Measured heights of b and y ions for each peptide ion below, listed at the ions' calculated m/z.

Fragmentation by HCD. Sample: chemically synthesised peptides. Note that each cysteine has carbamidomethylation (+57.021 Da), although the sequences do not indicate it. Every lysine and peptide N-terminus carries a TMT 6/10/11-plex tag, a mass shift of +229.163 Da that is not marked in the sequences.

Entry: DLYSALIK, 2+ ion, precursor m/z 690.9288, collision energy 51
345.20	100	b1
376.28	14	y1
458.28	28	b2
489.36	5	y2
602.44	1	y3
621.34	21	b3
708.38	19	b4
779.41	6	b5

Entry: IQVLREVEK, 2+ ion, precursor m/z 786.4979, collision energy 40
343.25	67	b1
376.28	84	y1
471.31	100	b2
484.81	4	b6++
501.81	4	y6++
505.32	27	y2
551.35	4	y7++
570.38	65	b3
598.86	8	b8++
604.39	27	y3
615.37	7	y8++
683.47	35	b4
733.43	28	y4
839.57	18	b5
889.53	8	y5
968.61	14	b6
1002.61	5	y6
1067.68	6	b7
1101.68	9	y7
1196.72	31	b8
1229.74	21	y8

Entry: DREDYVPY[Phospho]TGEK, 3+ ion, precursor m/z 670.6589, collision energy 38
251.15	1	b2++
315.67	2	b3++
345.20	2	b1
373.19	100	b4++
376.28	11	y1
454.72	53	b5++
502.24	23	y6++
504.25	43	b6++
505.32	3	y2
552.78	4	b7++
562.34	10	y3
663.39	11	y4
745.37	7	b4
906.42	4	y5
908.43	8	b5
1003.47	25	y6
1007.50	5	b6
1102.54	1	y7
1265.60	1	y8

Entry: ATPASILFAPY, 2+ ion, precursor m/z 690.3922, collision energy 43
182.08	3	y1
279.13	100	y2
301.21	17	b1
350.17	4	y3
402.26	39	b2
570.34	18	b4
657.38	76	b5
770.46	60	b6
883.55	34	b7
1030.61	5	b8